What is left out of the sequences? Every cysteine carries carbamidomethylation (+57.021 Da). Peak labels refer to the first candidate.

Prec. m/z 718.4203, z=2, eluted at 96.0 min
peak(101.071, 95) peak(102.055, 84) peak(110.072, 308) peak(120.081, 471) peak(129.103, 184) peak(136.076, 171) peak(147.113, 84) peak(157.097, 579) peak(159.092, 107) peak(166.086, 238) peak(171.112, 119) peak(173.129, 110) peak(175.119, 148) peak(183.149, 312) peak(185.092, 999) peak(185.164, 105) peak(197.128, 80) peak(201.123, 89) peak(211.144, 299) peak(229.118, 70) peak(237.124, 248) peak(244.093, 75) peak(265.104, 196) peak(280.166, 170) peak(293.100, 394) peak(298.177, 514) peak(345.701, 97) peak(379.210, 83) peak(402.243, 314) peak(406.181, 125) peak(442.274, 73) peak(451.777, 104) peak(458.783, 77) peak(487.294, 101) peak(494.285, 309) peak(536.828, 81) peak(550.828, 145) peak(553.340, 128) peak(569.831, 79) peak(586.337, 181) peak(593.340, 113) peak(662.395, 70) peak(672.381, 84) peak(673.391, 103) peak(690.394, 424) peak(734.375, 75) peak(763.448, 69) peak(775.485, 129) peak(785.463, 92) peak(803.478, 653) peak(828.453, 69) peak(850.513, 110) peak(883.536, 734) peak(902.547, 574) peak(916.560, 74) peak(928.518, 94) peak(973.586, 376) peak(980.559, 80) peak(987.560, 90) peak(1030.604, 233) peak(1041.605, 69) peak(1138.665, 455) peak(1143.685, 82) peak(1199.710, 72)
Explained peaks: 166.086 -> y1, 237.124 -> y2, 586.337 -> y5, 928.518 -> y8, 1041.605 -> y9, 1138.665 -> y10, 569.831 -> y10^2+, 185.092 -> b2, 298.177 -> b3, 850.513 -> b8, 987.560 -> b9, 494.285 -> b9^2+, 550.828 -> b10^2+, 1199.710 -> b11, 280.166 -> b3-H2O, 157.097 -> a2, 379.210 -> int. LQH, 690.394 -> int. PLTLQH, 101.071 -> imm. Q, 110.072 -> imm. H, 120.081 -> imm. F
Best match: SPLPLTLQHLVAF 0.99
Modified residues: none | Molecular formula: C69H110N16O17 | Theoretical neutral mass: 1434.8235 Da | Explained intensity: 44% | Backbone bonds with an ion: 9 of 12 | Species: Homo sapiens | Cleavage: one end was not made by the enzyme | Stretches of unproven order: S1-P2, T6-Q8

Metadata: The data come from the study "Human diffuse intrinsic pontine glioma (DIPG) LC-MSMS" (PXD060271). Sampled organism(s): Homo sapiens. Whole cell lysates pulled down with anti-Flag affinity gel; eluates run on SDS-PAGE, Coomassie-stained, all bands excised and in-gel digested; LC-MS/MS on Q Exactive HF; proteins searched against human UniProt at 1% FDR. Cleaved with trypsin. Fragmentation by HCD; spectra measured on Q Exactive HF.